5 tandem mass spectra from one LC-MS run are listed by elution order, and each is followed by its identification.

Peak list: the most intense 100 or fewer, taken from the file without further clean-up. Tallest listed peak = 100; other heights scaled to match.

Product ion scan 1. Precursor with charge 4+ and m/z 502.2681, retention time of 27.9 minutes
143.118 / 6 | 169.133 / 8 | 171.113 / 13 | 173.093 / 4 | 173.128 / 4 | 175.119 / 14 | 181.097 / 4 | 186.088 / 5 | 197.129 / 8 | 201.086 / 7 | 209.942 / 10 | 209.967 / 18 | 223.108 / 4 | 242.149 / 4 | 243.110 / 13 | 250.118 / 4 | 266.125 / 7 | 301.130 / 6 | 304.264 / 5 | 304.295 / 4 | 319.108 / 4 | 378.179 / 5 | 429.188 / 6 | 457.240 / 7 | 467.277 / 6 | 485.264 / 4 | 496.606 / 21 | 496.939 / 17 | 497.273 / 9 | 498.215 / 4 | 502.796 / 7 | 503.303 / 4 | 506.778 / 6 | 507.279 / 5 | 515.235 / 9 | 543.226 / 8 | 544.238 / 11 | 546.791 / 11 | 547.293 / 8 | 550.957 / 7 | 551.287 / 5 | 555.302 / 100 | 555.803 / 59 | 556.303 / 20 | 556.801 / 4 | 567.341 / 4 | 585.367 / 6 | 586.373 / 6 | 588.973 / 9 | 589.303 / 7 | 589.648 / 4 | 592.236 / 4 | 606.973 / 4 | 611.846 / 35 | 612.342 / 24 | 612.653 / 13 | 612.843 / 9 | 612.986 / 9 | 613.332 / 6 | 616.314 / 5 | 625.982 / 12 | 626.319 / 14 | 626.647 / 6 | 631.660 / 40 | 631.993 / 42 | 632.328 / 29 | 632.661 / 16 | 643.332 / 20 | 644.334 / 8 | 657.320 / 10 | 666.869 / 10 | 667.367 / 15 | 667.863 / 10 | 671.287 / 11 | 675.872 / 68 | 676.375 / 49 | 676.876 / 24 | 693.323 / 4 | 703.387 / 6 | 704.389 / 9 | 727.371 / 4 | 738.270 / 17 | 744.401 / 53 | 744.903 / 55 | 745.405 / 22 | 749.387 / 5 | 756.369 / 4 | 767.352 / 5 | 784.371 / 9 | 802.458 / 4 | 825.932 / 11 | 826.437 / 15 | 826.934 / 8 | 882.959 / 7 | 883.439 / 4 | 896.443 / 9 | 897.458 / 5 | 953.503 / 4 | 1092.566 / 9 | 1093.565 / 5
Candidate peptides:
1) LGANYHQIPVNRPWNAR (confidence 0.99)
Labelled peaks:
ion	m/z
y1	175.119
y5	643.332
y7(2+)	457.240
y8(2+)	506.778
y9(2+)	555.302
y10(2+)	611.846
y11(2+)	675.872
y12(2+)	744.401
y12(3+)	496.606
y13(2+)	825.932
y13(3+)	550.957
y14(2+)	882.959
y14(3+)	588.973
y15(3+)	612.653
y16(3+)	631.660
b2	171.113
b3	242.149
b7	784.371
b8	897.458
y7-NH3	896.443
y9-NH3	1092.566
y9-NH3(2+)	546.791
y11-NH3(2+)	667.367
b7-NH3	767.352
a2	143.118
internal PV-CO	169.133
internal AN	186.088
internal PV	197.129
internal GAN	243.110
internal HQ	266.125
internal YH	301.130
internal YHQ	429.188
y12(3+) isotope	496.939
y12(3+) 2nd isotope	497.273
y8(2+) isotope	507.279
y9-NH3(2+) isotope	547.293
y13(3+) isotope	551.287
y9(2+) isotope	555.803
y9(2+) 2nd isotope	556.303
y9(2+) 3rd isotope	556.801
y14(3+) isotope	589.303
y10(2+) isotope	612.342
y10(2+) 2nd isotope	612.843
y15(3+) isotope	612.986
y16(3+) isotope	631.993
y16(3+) 2nd isotope	632.328
y16(3+) 3rd isotope	632.661
y5 isotope	644.334
y11-NH3(2+) isotope	667.863
y11(2+) isotope	676.375
y11(2+) 2nd isotope	676.876
y12(2+) isotope	744.903
y12(2+) 2nd isotope	745.405
y13(2+) isotope	826.437
y13(2+) 2nd isotope	826.934
y9-NH3 isotope	1093.565

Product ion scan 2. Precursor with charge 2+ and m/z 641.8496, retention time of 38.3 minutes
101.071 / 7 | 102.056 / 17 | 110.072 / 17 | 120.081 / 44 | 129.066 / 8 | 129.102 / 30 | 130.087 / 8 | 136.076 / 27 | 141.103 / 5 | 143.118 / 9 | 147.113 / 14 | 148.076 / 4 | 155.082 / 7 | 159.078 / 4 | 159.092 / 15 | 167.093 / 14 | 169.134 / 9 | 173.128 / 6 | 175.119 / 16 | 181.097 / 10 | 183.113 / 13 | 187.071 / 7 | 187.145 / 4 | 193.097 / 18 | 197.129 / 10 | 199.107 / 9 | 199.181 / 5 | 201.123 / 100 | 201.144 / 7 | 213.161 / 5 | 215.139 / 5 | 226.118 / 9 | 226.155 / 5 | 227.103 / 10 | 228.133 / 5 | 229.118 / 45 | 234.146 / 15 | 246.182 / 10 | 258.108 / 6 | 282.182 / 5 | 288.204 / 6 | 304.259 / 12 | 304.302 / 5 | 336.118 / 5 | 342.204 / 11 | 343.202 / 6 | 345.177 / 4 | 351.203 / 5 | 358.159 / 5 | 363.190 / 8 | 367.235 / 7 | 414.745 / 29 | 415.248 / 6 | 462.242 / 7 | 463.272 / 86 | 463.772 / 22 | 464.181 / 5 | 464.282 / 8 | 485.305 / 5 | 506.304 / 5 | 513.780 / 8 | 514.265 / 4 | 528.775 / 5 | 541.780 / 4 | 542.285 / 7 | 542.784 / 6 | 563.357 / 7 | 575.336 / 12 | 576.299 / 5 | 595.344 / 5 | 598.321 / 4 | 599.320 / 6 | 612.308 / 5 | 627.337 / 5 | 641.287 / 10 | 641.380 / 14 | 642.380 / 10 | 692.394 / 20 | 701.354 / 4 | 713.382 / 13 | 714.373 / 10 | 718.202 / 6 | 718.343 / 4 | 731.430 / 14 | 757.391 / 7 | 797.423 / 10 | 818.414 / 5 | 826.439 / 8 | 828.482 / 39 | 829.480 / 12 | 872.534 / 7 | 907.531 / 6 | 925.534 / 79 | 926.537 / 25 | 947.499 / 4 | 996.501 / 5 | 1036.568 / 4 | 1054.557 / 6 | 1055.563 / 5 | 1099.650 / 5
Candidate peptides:
1) DLEPPGVLVESK (confidence 0.99)
Labelled peaks:
ion	m/z
y1	147.113
y2	234.146
y3	363.190
y5	575.336
y7	731.430
y8	828.482
y8(2+)	414.745
y9	925.534
y9(2+)	463.272
b2	229.118
b3	358.159
y1-H2O	129.102
y1-NH3	130.087
y3-H2O	345.177
y9-H2O	907.531
y10-H2O	1036.568
a2	201.123
internal PG	155.082
internal EP-CO	199.107
internal VL	213.161
internal EP	227.103
internal LVE	342.204
internal PPGV	351.203
internal PGVL	367.235
internal PPGVLV	563.357
internal PGVLVE	595.344
imm(E)	102.056
y8(2+) isotope	415.248
y9(2+) isotope	463.772
y8 isotope	829.480
y9 isotope	926.537

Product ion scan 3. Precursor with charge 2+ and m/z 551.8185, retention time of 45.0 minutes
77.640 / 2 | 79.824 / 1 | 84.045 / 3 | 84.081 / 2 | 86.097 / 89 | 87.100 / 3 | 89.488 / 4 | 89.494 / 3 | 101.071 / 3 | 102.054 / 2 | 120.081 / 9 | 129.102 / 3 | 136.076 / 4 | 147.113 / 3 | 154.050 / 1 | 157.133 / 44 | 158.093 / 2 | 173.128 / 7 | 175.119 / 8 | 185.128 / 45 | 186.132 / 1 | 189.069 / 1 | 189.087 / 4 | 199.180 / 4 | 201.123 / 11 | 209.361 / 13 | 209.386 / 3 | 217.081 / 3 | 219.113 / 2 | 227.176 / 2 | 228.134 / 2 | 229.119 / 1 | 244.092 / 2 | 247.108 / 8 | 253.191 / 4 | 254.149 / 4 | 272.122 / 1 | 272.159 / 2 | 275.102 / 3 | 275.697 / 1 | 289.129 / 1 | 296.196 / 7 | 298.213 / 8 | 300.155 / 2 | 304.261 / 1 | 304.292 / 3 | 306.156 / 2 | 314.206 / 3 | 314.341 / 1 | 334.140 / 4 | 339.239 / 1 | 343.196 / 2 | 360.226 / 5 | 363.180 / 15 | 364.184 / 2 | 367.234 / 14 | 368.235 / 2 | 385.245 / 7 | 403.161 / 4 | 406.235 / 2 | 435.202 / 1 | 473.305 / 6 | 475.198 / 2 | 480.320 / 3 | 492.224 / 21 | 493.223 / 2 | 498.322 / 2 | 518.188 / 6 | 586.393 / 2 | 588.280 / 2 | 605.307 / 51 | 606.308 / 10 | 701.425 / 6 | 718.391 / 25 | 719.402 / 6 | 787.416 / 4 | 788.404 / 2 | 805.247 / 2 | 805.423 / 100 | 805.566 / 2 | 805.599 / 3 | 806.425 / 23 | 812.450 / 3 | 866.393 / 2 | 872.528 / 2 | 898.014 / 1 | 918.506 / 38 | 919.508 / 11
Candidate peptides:
1) ALISILEGMR (confidence 0.99)
Labelled peaks:
ion	m/z
y1	175.119
y2	306.156
y3	363.180
y4	492.224
y5	605.307
y6	718.391
y7	805.423
y8	918.506
b2	185.128
b3	298.213
b4	385.245
y1-NH3	158.093
y2-NH3	289.129
y4-NH3	475.198
y5-NH3	588.280
y7-H2O	787.416
b4-H2O	367.234
b5-H2O	480.320
a2	157.133
internal IS-CO	173.128
internal GM	189.069
internal LI-CO	199.180
internal IS	201.123
internal LI	227.176
internal LIS-H2O	296.196
internal LEG	300.155
internal LIS	314.206
imm(E-H2O)	84.045
imm(L/I)	86.097
imm(E)	102.054
imm(L/I) isotope	87.100
b2 isotope	186.132
y3 isotope	364.184
b4-H2O isotope	368.235
y4 isotope	493.223
y5 isotope	606.308
y7 isotope	806.425
y8 isotope	919.508

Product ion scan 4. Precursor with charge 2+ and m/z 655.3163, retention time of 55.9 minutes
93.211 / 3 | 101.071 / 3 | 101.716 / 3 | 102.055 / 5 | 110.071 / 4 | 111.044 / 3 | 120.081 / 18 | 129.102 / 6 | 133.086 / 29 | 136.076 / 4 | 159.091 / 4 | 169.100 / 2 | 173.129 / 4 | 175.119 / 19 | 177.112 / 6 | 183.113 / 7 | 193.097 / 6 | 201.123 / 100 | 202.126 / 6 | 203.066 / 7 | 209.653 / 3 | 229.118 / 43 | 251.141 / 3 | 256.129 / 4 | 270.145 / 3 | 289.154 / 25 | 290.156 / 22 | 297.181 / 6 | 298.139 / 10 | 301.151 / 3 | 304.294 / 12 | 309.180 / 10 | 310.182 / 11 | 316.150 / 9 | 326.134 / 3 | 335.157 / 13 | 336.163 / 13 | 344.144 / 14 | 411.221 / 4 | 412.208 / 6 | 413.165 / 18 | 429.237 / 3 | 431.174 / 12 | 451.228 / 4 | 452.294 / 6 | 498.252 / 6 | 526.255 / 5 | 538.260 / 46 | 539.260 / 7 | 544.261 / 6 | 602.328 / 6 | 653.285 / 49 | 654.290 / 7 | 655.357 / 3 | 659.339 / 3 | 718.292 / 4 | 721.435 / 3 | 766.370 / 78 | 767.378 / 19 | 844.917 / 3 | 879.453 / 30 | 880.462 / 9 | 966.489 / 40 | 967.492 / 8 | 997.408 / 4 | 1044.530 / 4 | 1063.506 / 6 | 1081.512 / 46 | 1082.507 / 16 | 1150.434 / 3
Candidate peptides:
1) DLDSLLDSFER (confidence 0.99)
Labelled peaks:
ion	m/z
y1	175.119
y3	451.228
y4	538.260
y5	653.285
y6	766.370
y7	879.453
y8	966.489
y9	1081.512
b2	229.118
b3	344.144
b4	431.174
b5	544.261
y9-H2O	1063.506
b3-H2O	326.134
b4-H2O	413.165
a2	201.123
a3	316.150
internal DS	203.066
imm(E)	102.055
imm(F)	120.081
a2 isotope	202.126
y4 isotope	539.260
y5 isotope	654.290
y6 isotope	767.378
y7 isotope	880.462
y8 isotope	967.492
y9 isotope	1082.507

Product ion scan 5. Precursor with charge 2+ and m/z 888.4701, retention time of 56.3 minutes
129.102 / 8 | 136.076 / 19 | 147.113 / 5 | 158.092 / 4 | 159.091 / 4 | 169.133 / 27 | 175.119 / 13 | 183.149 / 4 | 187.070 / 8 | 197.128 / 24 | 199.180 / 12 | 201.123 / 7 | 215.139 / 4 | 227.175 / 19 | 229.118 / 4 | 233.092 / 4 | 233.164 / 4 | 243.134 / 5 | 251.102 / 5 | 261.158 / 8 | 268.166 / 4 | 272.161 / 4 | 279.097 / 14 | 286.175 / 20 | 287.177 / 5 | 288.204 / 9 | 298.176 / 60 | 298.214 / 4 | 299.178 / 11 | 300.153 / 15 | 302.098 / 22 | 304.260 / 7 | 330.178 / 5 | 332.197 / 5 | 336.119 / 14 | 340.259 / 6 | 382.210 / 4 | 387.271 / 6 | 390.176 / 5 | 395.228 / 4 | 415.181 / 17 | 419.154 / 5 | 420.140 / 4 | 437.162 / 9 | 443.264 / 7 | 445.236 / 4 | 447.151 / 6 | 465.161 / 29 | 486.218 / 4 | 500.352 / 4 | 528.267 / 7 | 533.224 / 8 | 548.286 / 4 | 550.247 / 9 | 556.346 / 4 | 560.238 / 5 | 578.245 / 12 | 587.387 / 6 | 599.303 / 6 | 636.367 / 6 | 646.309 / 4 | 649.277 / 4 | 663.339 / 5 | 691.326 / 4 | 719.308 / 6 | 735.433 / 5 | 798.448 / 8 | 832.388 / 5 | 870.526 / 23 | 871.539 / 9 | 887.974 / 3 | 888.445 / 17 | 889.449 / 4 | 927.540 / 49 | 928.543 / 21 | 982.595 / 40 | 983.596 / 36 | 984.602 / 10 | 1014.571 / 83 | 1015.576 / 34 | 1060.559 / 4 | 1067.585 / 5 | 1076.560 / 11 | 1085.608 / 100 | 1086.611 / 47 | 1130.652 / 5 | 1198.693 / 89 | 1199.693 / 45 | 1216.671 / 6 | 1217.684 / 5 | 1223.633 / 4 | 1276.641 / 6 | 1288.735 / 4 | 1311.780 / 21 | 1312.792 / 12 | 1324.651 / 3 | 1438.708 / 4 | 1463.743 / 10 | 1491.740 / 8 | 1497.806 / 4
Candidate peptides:
1) YDGEILASGPWSLVLR (confidence 0.99)
Labelled peaks:
ion	m/z
y1	175.119
y2	288.204
y3	387.271
y4	500.352
y5	587.387
y7	870.526
y8	927.540
y9	1014.571
y10	1085.608
y11	1198.693
y12	1311.780
b2	279.097
b3	336.119
b4	465.161
b5	578.245
b6	691.326
y1-NH3	158.092
b4-H2O	447.151
b5-H2O	560.238
a2	251.102
a5	550.247
internal GE	187.070
internal IL-CO	199.180
internal SL	201.123
internal EI-CO	215.139
internal IL	227.175
internal EI	243.134
internal LAS	272.161
internal ILA	298.214
internal GEI	300.153
internal DGE	302.098
internal DGEI	415.181
imm(Y)	136.076
imm(W)	159.091
y8 isotope	928.543
y9 isotope	1015.576
y10 isotope	1086.611
y11 isotope	1199.693
y12 isotope	1312.792

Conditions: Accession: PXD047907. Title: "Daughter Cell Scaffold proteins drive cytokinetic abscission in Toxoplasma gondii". The sample was prepared from Toxoplasma gondii GT1. Experimental condition: material: tachyzoites. The protein sample was treated with trypsin for digestion. Spectra were acquired on Q Exactive.